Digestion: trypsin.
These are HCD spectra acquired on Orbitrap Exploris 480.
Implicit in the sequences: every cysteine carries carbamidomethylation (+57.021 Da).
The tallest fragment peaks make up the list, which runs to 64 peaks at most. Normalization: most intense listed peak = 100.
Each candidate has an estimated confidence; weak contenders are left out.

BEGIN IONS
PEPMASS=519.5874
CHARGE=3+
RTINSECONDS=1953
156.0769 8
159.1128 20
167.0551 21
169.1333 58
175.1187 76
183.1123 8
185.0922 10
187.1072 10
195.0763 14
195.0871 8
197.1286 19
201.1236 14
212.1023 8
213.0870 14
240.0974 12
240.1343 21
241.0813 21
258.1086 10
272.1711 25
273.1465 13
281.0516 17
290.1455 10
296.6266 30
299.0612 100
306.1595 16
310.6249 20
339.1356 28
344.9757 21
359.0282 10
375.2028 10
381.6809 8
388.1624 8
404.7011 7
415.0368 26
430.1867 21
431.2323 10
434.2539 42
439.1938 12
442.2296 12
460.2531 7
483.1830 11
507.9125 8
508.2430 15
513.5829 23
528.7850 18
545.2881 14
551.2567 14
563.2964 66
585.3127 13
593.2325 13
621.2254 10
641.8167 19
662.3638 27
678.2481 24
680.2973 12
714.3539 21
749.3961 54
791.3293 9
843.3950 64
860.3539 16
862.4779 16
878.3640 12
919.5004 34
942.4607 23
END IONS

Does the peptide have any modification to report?
No, nothing to report.

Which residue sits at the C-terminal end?
Arginine [R].

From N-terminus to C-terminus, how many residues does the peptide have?
It contains 13 residues.

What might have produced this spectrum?
QEQDHGLSVEKMR (very high)

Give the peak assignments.
159.1128 (int(SV-CO)); 175.1187 (y1+); 183.1123 (int(LS-H2O)); 187.1072 (int(SV)); 195.0871 (int(HG)); 201.1236 (int(LS)); 240.0974 (b2-H2O+); 241.0813 (b2-NH3+); 258.1086 (b2+); 273.1465 (y4-H2O++); 306.1595 (y2+); 310.6249 (b5-H2O++); 339.1356 (b6-H2O++); 375.2028 (y6++); 434.2539 (y3+); 439.1938 (b8-H2O++); 460.2531 (y8++); 483.1830 (b4-H2O+); 513.5829 (p-H2O+++); 528.7850 (y9++); 545.2881 (y4-H2O+); 563.2964 (y4+); 621.2254 (b5-NH3+); 641.8167 (y11-NH3++); 662.3638 (y5+); 678.2481 (b6-NH3+); 749.3961 (y6+); 791.3293 (b7-NH3+); 862.4779 (y7+); 878.3640 (b8-NH3+); 919.5004 (y8+)

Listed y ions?
y1, y2, y3, y4, y5, y6, y7, y8 and y9.